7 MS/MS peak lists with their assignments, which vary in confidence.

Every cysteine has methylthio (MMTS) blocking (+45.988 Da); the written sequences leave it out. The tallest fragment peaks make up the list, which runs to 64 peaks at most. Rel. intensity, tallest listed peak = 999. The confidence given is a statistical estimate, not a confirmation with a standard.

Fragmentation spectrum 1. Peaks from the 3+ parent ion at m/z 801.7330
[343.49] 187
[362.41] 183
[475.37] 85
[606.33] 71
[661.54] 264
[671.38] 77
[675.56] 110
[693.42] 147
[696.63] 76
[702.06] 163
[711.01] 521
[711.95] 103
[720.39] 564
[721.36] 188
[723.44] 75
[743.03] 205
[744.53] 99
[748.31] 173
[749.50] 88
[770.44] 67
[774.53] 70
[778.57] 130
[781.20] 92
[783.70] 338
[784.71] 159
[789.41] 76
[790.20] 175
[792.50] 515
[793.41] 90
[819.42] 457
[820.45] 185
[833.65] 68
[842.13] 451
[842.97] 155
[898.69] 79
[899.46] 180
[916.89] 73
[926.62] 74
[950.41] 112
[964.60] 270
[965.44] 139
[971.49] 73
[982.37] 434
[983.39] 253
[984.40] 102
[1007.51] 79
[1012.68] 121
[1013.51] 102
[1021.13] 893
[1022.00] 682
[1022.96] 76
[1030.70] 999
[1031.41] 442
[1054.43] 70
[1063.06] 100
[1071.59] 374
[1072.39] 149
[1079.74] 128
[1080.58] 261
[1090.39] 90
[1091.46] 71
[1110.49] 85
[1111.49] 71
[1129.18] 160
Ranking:
- NEVPPHVFAVSDGAYVNMLTNK via the M+1 peak - 0.70
- NEVPPHVFAVSDGAYVN(+0.98)MLTNK - 0.15
Deamidation and a 13C precursor both add about 1 Da.
What each peak is, assuming the first: 362.41 (y3), 475.37 (y4), 606.33 (y5), 720.39 (y6), 819.42 (y7), 1110.49 (y10), 1030.70 (y19²⁺), 1090.39 (b10), 675.56 (b13²⁺), 711.01 (b14²⁺), 792.50 (b15²⁺), 842.13 (b16²⁺), 1021.13 (b19²⁺), 1071.59 (b20²⁺), 702.06 (b14-H2O²⁺), 964.60 (b18²⁺ or y8-H2O), 982.37 (y8 or y18²⁺), 721.36 (y6 13C), 820.45 (y7 13C), 1091.46 (b10 13C), 1111.49 (y10 13C)

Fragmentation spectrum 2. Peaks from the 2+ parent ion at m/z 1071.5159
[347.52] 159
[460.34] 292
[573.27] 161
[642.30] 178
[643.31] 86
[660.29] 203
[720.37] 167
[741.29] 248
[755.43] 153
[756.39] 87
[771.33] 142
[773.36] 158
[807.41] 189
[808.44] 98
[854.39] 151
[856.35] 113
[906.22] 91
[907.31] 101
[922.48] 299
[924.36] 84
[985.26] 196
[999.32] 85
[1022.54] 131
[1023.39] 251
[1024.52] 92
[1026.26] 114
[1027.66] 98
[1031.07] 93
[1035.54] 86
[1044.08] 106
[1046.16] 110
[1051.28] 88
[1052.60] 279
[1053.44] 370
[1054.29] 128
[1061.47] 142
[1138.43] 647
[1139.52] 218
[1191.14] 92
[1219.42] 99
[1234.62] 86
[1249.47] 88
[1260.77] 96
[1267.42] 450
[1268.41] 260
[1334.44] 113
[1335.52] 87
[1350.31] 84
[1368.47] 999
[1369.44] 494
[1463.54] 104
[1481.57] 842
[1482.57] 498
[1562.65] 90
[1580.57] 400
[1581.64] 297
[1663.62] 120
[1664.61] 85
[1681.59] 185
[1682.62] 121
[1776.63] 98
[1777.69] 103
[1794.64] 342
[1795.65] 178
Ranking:
- TSDASVVLTEDTDSFIIGDR via the M+1 peak - 0.99
What each peak is: 460.34 (y4), 573.27 (y5), 720.37 (y6), 807.41 (y7), 922.48 (y8), 1023.39 (y9), 1138.43 (y10), 1267.42 (y11), 1368.47 (y12), 1481.57 (y13), 741.29 (y13²⁺), 1580.57 (y14), 660.29 (b7), 773.36 (b8), 1219.42 (b12), 1334.44 (b13), 1681.59 (b16), 1794.64 (b17), 1249.47 (y11-H2O), 1463.54 (y13-H2O), 1562.65 (y14-H2O), 642.30 (b7-H2O), 755.43 (b8-H2O), 856.35 (b9-H2O), 985.26 (b10-H2O), 1663.62 (b16-H2O), 1776.63 (b17-H2O), 643.31 (b7-H2O 13C), 756.39 (b8-H2O 13C), 808.44 (y7 13C), 1024.52 (y9 13C), 1139.52 (y10 13C), 1268.41 (y11 13C), 1335.52 (b13 13C), 1369.44 (y12 13C), 1482.57 (y13 13C), 1581.64 (y14 13C), 1664.61 (b16-H2O 13C), 1682.62 (b16 13C), 1777.69 (b17-H2O 13C), 1795.65 (b17 13C)

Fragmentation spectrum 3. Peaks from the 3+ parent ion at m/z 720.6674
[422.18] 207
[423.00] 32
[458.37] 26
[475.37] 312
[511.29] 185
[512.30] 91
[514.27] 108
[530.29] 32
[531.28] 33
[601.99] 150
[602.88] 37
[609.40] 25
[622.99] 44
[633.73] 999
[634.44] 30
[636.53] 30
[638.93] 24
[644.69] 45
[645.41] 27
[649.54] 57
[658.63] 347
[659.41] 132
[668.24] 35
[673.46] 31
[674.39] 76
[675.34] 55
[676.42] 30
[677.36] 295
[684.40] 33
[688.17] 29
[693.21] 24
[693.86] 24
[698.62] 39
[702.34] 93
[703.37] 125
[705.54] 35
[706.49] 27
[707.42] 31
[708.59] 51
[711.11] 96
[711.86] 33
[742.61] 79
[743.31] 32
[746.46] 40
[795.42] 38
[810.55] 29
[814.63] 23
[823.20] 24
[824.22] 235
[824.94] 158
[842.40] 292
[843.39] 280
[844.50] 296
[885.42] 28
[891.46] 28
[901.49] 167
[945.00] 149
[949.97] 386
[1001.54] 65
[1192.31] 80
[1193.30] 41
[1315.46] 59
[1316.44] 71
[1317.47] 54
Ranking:
- EMPNPNMAHGMPGPAIPQNR via the M+1 peak - 0.70
- EMPN(+0.98)PNMAHGMPGPAIPQNR - 0.05
Deamidation and a 13C precursor both add about 1 Da.
What each peak is, assuming the first: 514.27 (y4), 795.42 (y7), 475.37 (y9²⁺), 673.46 (y13²⁺), 844.50 (y16²⁺), 901.49 (y17²⁺), 949.97 (y18²⁺), 633.73 (y18³⁺), 677.36 (y19³⁺), 885.42 (b8)

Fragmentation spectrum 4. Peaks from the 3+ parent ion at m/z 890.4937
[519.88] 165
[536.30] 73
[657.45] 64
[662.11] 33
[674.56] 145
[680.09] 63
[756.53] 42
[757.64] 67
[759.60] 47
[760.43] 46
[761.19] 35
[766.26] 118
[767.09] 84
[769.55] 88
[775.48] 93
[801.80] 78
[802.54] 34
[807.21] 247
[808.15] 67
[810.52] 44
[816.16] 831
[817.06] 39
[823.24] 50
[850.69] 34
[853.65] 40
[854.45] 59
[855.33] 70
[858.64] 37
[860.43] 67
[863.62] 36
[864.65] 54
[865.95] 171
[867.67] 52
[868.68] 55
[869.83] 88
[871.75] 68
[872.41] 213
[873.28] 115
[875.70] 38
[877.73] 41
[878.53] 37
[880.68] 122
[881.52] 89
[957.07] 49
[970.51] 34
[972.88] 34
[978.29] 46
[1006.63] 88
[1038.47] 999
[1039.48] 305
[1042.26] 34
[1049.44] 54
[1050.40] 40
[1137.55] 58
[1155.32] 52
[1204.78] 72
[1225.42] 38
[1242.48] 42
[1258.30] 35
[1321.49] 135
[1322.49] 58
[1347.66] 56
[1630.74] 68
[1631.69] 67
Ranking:
- NALLHQMGLASGQPLVPGQVPTVVGGK via the M+1 peak - 0.99
What each peak is: 657.45 (y7), 756.53 (y8), 1038.47 (y11), 519.88 (y11²⁺), 1137.55 (y12), 1347.66 (y14), 674.56 (y14²⁺), 810.52 (y17²⁺), 978.29 (b9), 1049.44 (b10), 1321.49 (b13), 766.26 (b15²⁺), 1630.74 (b16), 816.16 (b16²⁺), 864.65 (b17²⁺), 957.07 (b19²⁺), 1006.63 (b20²⁺), 1155.32 (b23²⁺), 1204.78 (b24²⁺), 807.21 (b16-H2O²⁺ or b16-NH3²⁺), 1039.48 (y11 13C), 1050.40 (b10 13C), 1322.49 (b13 13C), 1631.69 (b16 13C)

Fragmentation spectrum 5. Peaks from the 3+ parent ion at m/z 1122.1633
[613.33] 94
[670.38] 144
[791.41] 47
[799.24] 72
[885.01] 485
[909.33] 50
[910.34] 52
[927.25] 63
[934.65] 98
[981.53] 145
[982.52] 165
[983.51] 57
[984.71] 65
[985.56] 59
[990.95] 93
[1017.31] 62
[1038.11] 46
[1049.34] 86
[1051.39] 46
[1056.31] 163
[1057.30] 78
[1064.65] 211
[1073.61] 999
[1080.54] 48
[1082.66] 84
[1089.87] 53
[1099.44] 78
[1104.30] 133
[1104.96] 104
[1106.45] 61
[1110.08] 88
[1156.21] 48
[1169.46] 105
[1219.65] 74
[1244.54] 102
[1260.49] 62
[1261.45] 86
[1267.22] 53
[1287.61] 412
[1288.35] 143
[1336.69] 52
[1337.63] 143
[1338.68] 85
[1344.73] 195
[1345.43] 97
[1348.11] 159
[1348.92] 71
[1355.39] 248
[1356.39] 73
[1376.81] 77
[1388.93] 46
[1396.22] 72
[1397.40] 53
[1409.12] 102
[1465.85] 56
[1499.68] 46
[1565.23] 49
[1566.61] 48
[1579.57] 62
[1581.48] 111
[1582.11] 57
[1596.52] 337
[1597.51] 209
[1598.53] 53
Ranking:
- KMLDWNPESYETVGQDIGEIEQEGPCYGK via the M+3 peak - 0.85
- KMLDWN(+0.98)PESYETVGQDIGEIEQEGPCYGK via the M+2 peak - 0.10
Deamidation and a 13C precursor both add about 1 Da.
What each peak is, assuming the first: 613.33 (y5), 670.38 (y6), 799.24 (y7), 927.25 (y8), 1056.31 (y9), 1169.46 (y10), 1355.39 (y12), 885.01 (y16²⁺), 934.65 (y17²⁺), 1049.34 (y19²⁺), 1287.61 (y23²⁺), 1344.73 (y24²⁺), 1579.57 (b27²⁺), 909.33 (y8-H2O), 910.34 (y8-NH3), 1566.61 (y14-NH3), 1337.63 (b23-H2O²⁺ or y12-H2O), 1057.30 (y9 13C), 1356.39 (y12 13C)

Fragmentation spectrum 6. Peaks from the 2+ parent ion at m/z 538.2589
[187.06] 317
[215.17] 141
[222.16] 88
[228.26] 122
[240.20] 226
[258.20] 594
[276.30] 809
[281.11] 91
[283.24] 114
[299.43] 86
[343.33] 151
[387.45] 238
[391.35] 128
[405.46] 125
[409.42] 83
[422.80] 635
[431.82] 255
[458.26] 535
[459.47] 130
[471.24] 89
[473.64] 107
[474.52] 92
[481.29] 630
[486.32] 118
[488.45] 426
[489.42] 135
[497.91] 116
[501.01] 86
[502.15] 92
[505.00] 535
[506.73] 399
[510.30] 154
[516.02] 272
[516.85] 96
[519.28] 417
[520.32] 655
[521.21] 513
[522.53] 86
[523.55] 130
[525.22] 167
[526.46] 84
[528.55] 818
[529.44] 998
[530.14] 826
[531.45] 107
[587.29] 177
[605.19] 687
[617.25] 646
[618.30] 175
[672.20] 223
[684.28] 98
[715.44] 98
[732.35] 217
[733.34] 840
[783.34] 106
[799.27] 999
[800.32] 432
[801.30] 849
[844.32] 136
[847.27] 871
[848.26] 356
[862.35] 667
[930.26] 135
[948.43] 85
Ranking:
- VKDDPEDEK via the M+1 peak - 0.90
What each peak is: 276.30 (y2), 520.32 (y4), 617.25 (y5), 732.35 (y6), 847.27 (y7), 488.45 (y8²⁺), 228.26 (b2), 343.33 (b3), 458.26 (b4), 684.28 (b6), 799.27 (b7), 528.55 (precursor-H2O²⁺), 618.30 (y5 13C), 800.32 (b7 13C), 848.26 (y7 13C)

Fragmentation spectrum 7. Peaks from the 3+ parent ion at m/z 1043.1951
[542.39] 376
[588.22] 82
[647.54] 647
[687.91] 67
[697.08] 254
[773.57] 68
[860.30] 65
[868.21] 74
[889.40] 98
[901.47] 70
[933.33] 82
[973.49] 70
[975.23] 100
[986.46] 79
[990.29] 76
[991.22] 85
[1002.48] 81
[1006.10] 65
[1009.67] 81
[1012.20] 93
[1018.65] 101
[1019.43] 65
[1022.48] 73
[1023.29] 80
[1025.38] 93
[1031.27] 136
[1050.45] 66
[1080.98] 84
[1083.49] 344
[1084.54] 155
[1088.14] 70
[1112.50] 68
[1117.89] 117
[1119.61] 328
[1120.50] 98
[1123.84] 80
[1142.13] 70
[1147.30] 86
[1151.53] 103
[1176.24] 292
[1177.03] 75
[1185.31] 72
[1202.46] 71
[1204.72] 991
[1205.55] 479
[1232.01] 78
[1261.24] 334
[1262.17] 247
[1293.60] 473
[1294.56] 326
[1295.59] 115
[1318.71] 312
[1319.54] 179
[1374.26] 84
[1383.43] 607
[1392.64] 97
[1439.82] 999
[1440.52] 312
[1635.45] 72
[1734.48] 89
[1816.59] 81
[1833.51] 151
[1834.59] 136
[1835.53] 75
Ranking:
- TM(+15.99)IEDLGLEEDDEEVVPLPNVNSAILKK via the M+1 peak - 0.99
What each peak is: 773.57 (y7), 986.46 (y9), 1083.49 (y10), 542.39 (y10²⁺), 1293.60 (y12), 647.54 (y12²⁺), 1392.64 (y13), 697.08 (y13²⁺), 933.33 (y17²⁺), 1119.61 (y20²⁺), 1176.24 (y21²⁺), 1204.72 (y22²⁺), 1261.24 (y23²⁺), 1318.71 (y24²⁺), 1383.43 (y25²⁺), 1439.82 (y26²⁺), 889.40 (b8), 1147.30 (b10), 1635.45 (b14), 1734.48 (b15), 1833.51 (b16), 1022.48 (b18²⁺), 1374.26 (y25-H2O²⁺), 588.22 (b5-H2O), 1084.54 (y10 13C), 1294.56 (y12 13C), 1834.59 (b16 13C)

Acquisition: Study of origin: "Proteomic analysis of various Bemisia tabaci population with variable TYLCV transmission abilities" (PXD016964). The sample originates from Bemisia tabaci. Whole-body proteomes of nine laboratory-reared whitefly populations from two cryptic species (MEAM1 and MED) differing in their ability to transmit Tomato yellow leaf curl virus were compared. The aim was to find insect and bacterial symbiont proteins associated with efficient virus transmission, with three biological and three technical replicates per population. Conditions of this sample: material: whole adult insects; medium: cotton seedlings. Proteolysis was carried out with trypsin. The spectra were recorded on LTQ Orbitrap Velos. The fragment scans are low resolution (about ±0.5 m/z).